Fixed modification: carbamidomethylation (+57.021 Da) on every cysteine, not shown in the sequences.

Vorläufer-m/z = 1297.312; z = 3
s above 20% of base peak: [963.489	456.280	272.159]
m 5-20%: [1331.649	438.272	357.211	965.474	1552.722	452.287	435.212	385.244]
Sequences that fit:
1. AVTLALASADVSPDDVTHINAHATSTPVGDPNEYTALR [60%]
Observed mass: 3888.914 Da
Labelled peaks:
272.159  b3
385.244  b4
438.272  b5-H2O
456.280  b5
963.489  y8
1331.649  y12

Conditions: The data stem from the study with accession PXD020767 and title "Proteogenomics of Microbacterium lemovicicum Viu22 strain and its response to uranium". The sample comes from Microbacterium sp. LEw-1055. Recorded for this sample: strain: Viu22. Digested with trypsin. Instrument used: Q Exactive HF.